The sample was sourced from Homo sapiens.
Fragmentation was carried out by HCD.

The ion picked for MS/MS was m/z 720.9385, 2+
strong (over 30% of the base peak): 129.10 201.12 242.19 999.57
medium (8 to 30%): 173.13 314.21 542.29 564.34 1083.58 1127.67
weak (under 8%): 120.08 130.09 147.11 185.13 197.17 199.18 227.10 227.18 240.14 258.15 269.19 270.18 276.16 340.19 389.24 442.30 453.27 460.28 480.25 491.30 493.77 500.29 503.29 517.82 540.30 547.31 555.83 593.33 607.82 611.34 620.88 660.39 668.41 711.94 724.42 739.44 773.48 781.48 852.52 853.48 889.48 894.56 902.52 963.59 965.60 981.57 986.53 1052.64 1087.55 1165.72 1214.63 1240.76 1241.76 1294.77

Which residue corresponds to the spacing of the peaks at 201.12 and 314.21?
They sit 113.09 apart, and that matches leucine or isoleucine (L/I) (residue mass 113.08).

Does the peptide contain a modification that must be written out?
Modifications to report: none.

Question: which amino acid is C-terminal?
Lysine [K].

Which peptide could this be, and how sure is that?
SILKPELLSAIEK, probability 0.99

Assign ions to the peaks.
129.10 is y1-H2O, 130.09 is y1-NH3, 147.11 is y1, 173.13 is a2, 185.13 is AI internal, 199.18 is IL-CO internal, 201.12 is b2, 227.10 is PE internal, 227.18 is IL internal, 242.19 is LK internal, 258.15 is y2-H2O, 276.16 is y2, 314.21 is b3, 340.19 is PEL internal, 389.24 is y3, 442.30 is b4, 453.27 is PELL internal, 460.28 is y4, 491.30 is b9++, 500.29 is y9++, 517.82 is b10-H2O++, 540.30 is PELLS internal, 547.31 is y5, 555.83 is y10-NH3++, 564.34 is y10++, 611.34 is PELLSA internal, 620.88 is y11++, 660.39 is y6, 711.94 is parent-H2O++, 773.48 is y7, 781.48 is b7, 894.56 is b8, 902.52 is y8, 963.59 is b9-H2O, 981.57 is y9-H2O, 999.57 is y9, 1052.64 is b10, 1127.67 is y10, 1165.72 is b11, 1240.76 is y11, 1241.76 is y11 isotope, 1294.77 is b12

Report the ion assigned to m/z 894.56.
At m/z 894.56: b8, corresponding to the first 8 residues (SILKPELL), charge 1+.

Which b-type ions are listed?
b2, b3, b4, b7, b8, b9, b10, b11 and b12.

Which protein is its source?
UBX domain-containing protein 6 (UBXN6, Q9BZV1), residues 427 to 439.